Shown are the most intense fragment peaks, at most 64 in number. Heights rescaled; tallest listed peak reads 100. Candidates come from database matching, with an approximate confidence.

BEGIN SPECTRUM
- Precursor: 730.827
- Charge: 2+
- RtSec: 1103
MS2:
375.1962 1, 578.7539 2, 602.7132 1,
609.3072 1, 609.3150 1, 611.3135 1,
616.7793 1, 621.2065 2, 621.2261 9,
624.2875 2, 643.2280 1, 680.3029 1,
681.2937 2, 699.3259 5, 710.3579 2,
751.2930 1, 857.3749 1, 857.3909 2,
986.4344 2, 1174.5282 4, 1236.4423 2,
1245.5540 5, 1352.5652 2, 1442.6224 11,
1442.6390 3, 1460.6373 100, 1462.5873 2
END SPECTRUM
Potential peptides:
  TNASTEM[Oxidation]TPHGGNK (0.90)
Modifications: oxidation on M7
Calculated mass: 1459.6362 Da
Backbone bonds with an ion: 8 of 13
Neutral mass: 1459.639 Da
What each peak is: [(375.1962, "y4"), (578.7539, "y11-H2O^2"), (609.3072, "y6"), (680.3029, "y13^2"), (710.3579, "y7"), (751.2930, "b7"), (857.3909, "y8"), (986.4344, "y9"), (1174.5282, "y11"), (1245.5540, "y12"), (1460.6373, "parent")]

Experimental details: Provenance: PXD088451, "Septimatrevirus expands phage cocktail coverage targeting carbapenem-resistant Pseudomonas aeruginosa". Septimatrevirus and Pbunavirus phages were isolated and characterized for host range against carbapenem-resistant Pseudomonas aeruginosa, cytotoxicity and cocktail stability. Proteomics was used to characterize a purified phage preparation (virion proteins); a single run is deposited. The digestion used trypsin. MS used: timsTOF HT.